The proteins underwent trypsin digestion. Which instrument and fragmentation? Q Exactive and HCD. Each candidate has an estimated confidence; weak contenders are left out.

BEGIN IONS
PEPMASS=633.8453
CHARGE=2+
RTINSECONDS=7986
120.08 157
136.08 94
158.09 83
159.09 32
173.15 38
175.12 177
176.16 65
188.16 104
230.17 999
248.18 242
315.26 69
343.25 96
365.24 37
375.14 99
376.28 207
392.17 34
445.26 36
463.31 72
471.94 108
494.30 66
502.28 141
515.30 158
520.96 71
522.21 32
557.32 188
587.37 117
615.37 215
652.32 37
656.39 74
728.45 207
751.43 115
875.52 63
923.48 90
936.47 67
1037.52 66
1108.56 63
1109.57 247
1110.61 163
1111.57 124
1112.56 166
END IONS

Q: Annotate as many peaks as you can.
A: immonium F = 120.08; y1-NH3 = 158.09; y1 = 175.12; whole tag = 230.17; y3-NH3 = 375.14; y3 = 392.17; b2 = 445.26; b3 = 502.28; y4-NH3 = 522.21; a4 = 587.37; b4 = 615.37; y5 = 652.32; b5 = 728.45; b6 = 875.52; y8 = 936.47

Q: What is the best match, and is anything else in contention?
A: [TMT6plex]-TNGILFC[Carbamidomethyl]GR
Match confidence: confident

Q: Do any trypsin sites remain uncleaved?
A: Count: 0.

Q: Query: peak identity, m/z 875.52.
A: What appears at m/z 875.52 is b6, namely the first 6 residues (TNGILF), charge 1+.

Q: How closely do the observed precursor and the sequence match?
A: Calc. m/z 633.8449, error +0.6 ppm.